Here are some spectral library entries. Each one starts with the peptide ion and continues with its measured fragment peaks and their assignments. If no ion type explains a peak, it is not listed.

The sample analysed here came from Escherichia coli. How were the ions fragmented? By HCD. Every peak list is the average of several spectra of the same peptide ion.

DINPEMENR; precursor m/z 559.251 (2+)
84.045	10 (Imm-E-H2O);
86.097	38 (Imm-L/I);
87.056	12 (Imm-N);
88.040	11 (a1);
102.055	9 (Imm-E);
112.087	3 (Imm-R-NH3);
158.093	2 (y1-NH3);
175.119	13 (y1);
184.108	1 (NP-CO internal);
199.108	3 (PE-CO internal);
201.123	100 (a2);
211.108	2 (b2-H2O);
212.103	3 (NP internal);
227.103	5 (PE internal);
228.134	4 (IN internal);
229.118	25 (b2);
272.136	2 (y2-NH3);
289.162	11 (y2);
341.146	2 (NPE internal);
343.161	6 (b3);
379.169	2 (y6-H2O²⁺);
388.174	22 (y6²⁺);
418.204	6 (y3);
436.685	1 (y7-NH3²⁺);
445.196	3 (y7²⁺);
549.245	17 (y4);
660.278	5 (y5-H2O);
678.288	10 (y5);
758.316	3 (y6-NH3);
775.341	71 (y6);
872.358	3 (y7-NH3);
889.383	20 (y7)
Certainty: 0.99

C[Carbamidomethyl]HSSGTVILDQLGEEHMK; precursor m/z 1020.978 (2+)
129.102	4 (y1-H2O);
269.107	7 (HM internal);
270.103	8 (a2);
278.154	7 (y2);
298.097	100 (b2);
367.119	7 (b3-H2O);
385.129	21 (b3);
415.212	18 (y3);
454.149	7 (b4-H2O);
472.161	4 (b4);
526.245	5 (y4-H2O);
529.186	4 (b5);
544.257	11 (y4);
612.218	11 (b6-H2O);
630.229	10 (b6);
701.305	4 (a7);
711.286	17 (b7-H2O);
729.299	18 (b7);
730.311	23 (y6);
824.378	6 (b8-H2O);
842.384	15 (b8);
882.404	7 (b16²⁺);
940.957	5 (y17²⁺);
954.434	14 (y8-NH3);
955.458	11 (b9);
971.462	16 (y8);
1011.977	16 (precursor-H2O²⁺);
1070.493	8 (b10);
1086.493	17 (y9);
1198.541	6 (b11);
1199.572	29 (y10);
1311.635	6 (b12);
1312.655	26 (y11);
1411.724	9 (y12);
1512.774	5 (y13);
1569.788	9 (y14);
1656.823	12 (y15);
1725.844	5 (y16-H2O);
1726.820	4 (y16-NH3);
1743.862	20 (y16)
Certainty: 0.99

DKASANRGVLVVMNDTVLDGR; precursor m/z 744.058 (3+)
175.119	10 (y1);
226.119	11 (b2-H2O);
232.141	36 (y2);
270.181	100 (GVL internal);
347.168	10 (y3);
369.250	44 (GVLV internal);
460.251	10 (y4);
559.320	6 (y5);
660.371	20 (y6);
775.393	15 (y7);
889.437	44 (y8);
1003.444	5 (y9-NH3);
1020.477	89 (y9);
1102.522	5 (y10-NH3);
1119.547	92 (y10);
1218.610	27 (y11)
Certainty: 0.98

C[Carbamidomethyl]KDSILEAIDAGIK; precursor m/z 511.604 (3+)
102.056	48 (Imm-E);
129.102	77 (y1-H2O);
130.087	41 (y1-NH3);
133.043	13 (a1);
143.118	47 (GI-CO internal);
147.113	64 (y1);
157.134	26 (AI-CO internal);
171.113	17 (GI internal);
173.092	11 (EA-CO internal);
173.129	14 (SI-CO internal);
185.129	12 (AI internal);
201.087	14 (EA internal);
201.124	16 (SI internal);
215.139	26 (LE-CO internal);
229.118	13 (ID internal);
243.134	24 (LE internal);
244.093	25 (DAG internal);
260.197	19 (y2);
271.124	10 (b2-H2O);
289.134	14 (b2);
317.219	42 (y3);
388.256	87 (y4);
404.160	21 (b3);
473.181	12 (b4-H2O);
491.192	23 (b4);
503.283	94 (y5);
576.282	22 (a5);
586.264	35 (b5-H2O);
587.261	13 (b5-H2O M+1);
604.278	83 (b5);
616.367	59 (y6);
687.405	100 (y7);
717.362	23 (b6);
798.438	26 (y8-H2O);
816.447	73 (y8);
929.535	12 (y9)
Certainty: 0.99